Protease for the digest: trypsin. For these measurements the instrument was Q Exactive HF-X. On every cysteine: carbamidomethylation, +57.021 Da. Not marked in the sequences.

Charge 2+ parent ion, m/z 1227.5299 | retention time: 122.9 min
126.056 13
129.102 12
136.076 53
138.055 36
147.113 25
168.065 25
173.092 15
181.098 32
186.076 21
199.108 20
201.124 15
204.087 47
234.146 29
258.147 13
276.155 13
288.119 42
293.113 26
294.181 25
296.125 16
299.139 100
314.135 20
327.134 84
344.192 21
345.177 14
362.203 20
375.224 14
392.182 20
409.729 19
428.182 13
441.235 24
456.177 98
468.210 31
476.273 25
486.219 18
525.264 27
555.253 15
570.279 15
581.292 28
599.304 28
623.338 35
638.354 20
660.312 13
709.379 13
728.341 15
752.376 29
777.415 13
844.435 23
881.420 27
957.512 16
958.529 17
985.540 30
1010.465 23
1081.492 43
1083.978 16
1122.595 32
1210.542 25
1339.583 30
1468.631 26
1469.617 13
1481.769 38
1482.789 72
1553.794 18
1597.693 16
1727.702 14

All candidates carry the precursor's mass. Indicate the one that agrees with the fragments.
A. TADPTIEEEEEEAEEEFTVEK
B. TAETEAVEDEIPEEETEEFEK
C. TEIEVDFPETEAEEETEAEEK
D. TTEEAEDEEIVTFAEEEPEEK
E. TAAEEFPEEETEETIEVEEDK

TADPTIEEEEEEAEEEFTVEK (A).

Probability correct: 0.99
Peak annotations: 1081.492 (y9+), 288.119 (b3+), 623.338 (y5+), 468.210 (b5-H2O+), 1339.583 (y11+), 752.376 (y6+), 599.304 (b6+), 581.292 (b6-H2O+), 881.420 (y7+), 1468.631 (y12+), 1210.542 (y10+), 147.113 (y1+), 476.273 (y4+), 441.235 (internal-PTIE), 1010.465 (y8+), 314.135 (internal-DPT), 486.219 (b5+), 1597.693 (y13+), 1083.978 (y18++), 296.125 (internal-DPT-H2O), 570.279 (internal-PTIEE), 173.092 (b2+), 728.341 (b7+), 375.224 (y3+), 258.147 (y2-H2O+), 276.155 (y2+), 129.102 (y1-H2O+)